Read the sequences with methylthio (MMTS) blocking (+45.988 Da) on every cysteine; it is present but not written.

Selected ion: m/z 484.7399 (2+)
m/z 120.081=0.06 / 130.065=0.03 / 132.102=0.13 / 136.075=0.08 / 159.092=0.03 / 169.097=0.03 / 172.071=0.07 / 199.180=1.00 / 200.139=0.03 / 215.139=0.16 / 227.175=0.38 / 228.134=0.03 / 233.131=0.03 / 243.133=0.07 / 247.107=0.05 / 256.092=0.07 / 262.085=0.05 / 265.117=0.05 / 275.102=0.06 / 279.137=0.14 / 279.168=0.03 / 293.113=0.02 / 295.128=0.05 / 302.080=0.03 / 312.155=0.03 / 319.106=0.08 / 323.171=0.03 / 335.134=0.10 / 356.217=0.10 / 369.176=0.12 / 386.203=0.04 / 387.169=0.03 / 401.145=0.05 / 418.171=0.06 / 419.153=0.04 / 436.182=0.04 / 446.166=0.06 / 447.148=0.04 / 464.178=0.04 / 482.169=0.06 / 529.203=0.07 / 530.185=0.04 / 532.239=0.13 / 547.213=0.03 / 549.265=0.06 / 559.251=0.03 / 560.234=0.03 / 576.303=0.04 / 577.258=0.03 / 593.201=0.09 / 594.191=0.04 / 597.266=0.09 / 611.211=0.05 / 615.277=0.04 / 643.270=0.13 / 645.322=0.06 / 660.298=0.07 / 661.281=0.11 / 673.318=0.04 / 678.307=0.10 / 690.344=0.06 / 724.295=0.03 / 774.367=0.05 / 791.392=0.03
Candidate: LLEYGNM(ox)L (confidence 0.99)
Molecular formula: C43H69N9O14S
Precursor error: -3.3 ppm
Share of listed intensity explained: 53%
Fragment assignments: [(132.102, "y1"), (136.075, "imm. Y"), (199.180, "a2"), (215.139, "y2-CH4SO"), (227.175, "b2"), (279.137, "y2"), (319.106, "int(GNM(ox))"), (335.134, "int(YGN)"), (356.217, "b3"), (386.203, "y4-CH4SO"), (464.178, "int(EYGN)"), (482.169, "int(YGNM(ox))"), (549.265, "y5-CH4SO"), (576.303, "b5"), (673.318, "b6-NH3"), (678.307, "y6-CH4SO"), (690.344, "b6"), (724.295, "y6-H2O"), (791.392, "y7-CH4SO")]

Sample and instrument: The sample analysed here came from Marchantia polymorpha. Enzyme: trypsin. The instrument in this experiment was Orbitrap Exploris 480; ions were fragmented by HCD.